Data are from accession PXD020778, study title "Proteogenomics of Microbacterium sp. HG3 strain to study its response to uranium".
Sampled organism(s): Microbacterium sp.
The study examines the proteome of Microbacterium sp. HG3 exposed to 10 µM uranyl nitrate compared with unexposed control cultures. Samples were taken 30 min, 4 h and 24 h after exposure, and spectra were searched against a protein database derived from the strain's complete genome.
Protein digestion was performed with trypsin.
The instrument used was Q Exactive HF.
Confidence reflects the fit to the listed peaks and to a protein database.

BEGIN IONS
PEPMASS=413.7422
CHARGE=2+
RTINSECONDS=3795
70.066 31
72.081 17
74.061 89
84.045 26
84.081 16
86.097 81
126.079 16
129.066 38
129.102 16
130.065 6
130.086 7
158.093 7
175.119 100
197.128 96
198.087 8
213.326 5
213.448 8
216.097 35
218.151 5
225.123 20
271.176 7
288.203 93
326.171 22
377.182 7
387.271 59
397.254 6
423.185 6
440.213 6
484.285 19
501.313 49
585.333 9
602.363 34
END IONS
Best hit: (-17.03)-QITNVIR, probable; alternatively (-17.03)-QITNVLR, outside chance
I/L variants: identical fragment masses.
Modified residues: cyclisation to pyroglutamate on the N-terminus
Chemical formula: C36H63N11O11
Theoretical neutral mass: 825.4709 Da
Mass error: -1.2 ppm
Explained intensity: 83%
Bonds covered: 5 of 6
Order not fixed by the main ion series: Q1-I2
Fragment matches (top candidate):
* 72.08 = V immonium
* 74.06 = T immonium
* 84.05 = a(1)
* 86.10 = L/I immonium
* 158.09 = y(1)-NH3
* 175.12 = y(1)
* 197.13 = a(2)
* 198.09 = internal TN-H2O
* 216.10 = internal TN
* 225.12 = b(2)
* 271.18 = y(2)-NH3
* 288.20 = y(2)
* 326.17 = b(3)
* 387.27 = y(3)
* 423.19 = b(4)-NH3
* 440.21 = b(4)
* 484.29 = y(4)-NH3
* 501.31 = y(4)
* 585.33 = y(5)-NH3
* 602.36 = y(5)